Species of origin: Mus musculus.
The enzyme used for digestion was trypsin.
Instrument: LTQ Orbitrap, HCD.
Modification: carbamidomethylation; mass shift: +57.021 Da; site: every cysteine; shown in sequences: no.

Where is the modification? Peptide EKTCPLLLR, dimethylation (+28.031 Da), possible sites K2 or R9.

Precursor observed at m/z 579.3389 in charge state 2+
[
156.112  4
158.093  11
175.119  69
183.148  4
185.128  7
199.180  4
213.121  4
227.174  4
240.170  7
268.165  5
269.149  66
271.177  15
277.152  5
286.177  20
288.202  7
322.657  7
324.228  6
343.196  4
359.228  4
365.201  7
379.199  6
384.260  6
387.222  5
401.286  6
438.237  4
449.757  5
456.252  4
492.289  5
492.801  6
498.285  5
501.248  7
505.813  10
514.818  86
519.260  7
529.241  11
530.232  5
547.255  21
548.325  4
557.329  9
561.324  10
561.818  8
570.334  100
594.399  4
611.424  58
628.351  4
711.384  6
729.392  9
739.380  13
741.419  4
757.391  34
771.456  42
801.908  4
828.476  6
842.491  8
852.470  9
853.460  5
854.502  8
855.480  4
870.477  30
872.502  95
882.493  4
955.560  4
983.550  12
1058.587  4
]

K2 bears the modification, and the peptide is EK(me2)TCPLLLR. Localization to K2 is in line with y1 at 175.119, y5 at 611.424 and y7 at 872.502; localization to R9 is not.

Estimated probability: 0.90
Peak labels:
- y1-NH3, 158.093
- y1, 175.119
- int(LL-CO), 199.180
- int(LL), 227.174
- b2-H2O, 268.165
- b2-NH3, 269.149
- y2-NH3, 271.177
- b2, 286.177
- y2, 288.202
- b5²⁺, 322.657
- int(PLL), 324.228
- a3, 359.228
- b6²⁺, 379.199
- y3-NH3, 384.260
- b3, 387.222
- y3, 401.286
- b8²⁺, 492.289
- y8-H2O²⁺, 505.813
- y8²⁺, 514.818
- a4, 519.260
- b4-H2O, 529.241
- b4-NH3, 530.232
- b4, 547.255
- precursor-H2O²⁺, 570.334
- y5-NH3, 594.399
- y5, 611.424
- a6, 729.392
- b6-H2O, 739.380
- b6, 757.391
- y6, 771.456
- b7-H2O, 852.470
- y7-NH3, 855.480
- b7, 870.477
- y7, 872.502
- a8, 955.560
- b8, 983.550